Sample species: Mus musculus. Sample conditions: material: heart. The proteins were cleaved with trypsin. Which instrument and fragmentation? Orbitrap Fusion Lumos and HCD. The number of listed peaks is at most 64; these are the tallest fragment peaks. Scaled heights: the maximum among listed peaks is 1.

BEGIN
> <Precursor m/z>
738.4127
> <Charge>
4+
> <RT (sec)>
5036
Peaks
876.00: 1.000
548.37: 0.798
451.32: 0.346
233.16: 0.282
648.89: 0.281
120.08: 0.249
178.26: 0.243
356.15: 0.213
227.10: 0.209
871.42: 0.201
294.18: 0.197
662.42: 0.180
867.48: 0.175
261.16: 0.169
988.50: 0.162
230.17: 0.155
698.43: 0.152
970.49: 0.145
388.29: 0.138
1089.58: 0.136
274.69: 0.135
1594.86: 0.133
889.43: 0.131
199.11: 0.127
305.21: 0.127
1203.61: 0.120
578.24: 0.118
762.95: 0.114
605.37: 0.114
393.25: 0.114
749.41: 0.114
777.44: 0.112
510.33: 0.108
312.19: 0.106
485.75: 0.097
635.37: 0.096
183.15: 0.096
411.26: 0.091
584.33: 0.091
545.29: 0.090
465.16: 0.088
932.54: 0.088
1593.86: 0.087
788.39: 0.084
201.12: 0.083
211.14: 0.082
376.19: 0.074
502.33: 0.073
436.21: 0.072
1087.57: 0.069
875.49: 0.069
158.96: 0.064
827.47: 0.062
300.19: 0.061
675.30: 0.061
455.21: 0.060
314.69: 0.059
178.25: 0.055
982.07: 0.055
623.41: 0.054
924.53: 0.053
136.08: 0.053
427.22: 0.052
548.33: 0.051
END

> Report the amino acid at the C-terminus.
Lysine, written K.

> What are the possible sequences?
LFDSDPITVVLPEEVSK[TMTpro]DNPK[TMTpro] [very high]

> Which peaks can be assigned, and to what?
y1+ at 451.32, y2+ at 548.37, y2++ at 274.69, y3+ at 662.42, y4+ at 777.44, y5++ at 605.37, y6++ at 648.89, y7++ at 698.43, y8++ at 762.95, y9++ at 827.47, y10++ at 876.00, y10+++ at 584.33, y11++ at 932.54, y12++ at 982.07, b2+ at 261.16, b3+ at 376.19, b5+ at 578.24, b6+ at 675.30, b7+ at 788.39, b8+ at 889.43, b9+ at 988.50, b10+ at 1087.57, y10-NH3++ at 867.48, b8-H2O+ at 871.42, b9-H2O+ at 970.49, a2+ at 233.16, int PI-CO at 183.15, int PE-CO at 199.11, int TV at 201.12, int PI at 211.14, int PE at 227.10, int PIT-H2O at 294.18, int TVV at 300.19, int PIT at 312.19, int PEE at 356.15, int PITV at 411.26, int DPIT at 427.22, int PEEV at 455.21, int FDSD at 465.16, int PITVV at 510.33, int PITVVL at 623.41, int SK[TMTpro]D at 635.37, int SK[TMTpro]DN at 749.41, immonium F at 120.08, whole tag at 305.21

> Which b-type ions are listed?
b2, b3, b5, b6, b7, b8, b9 and b10.

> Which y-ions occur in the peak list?
y1, y2, y3, y4, y5, y6, y7, y8, y9, y10, y11 and y12.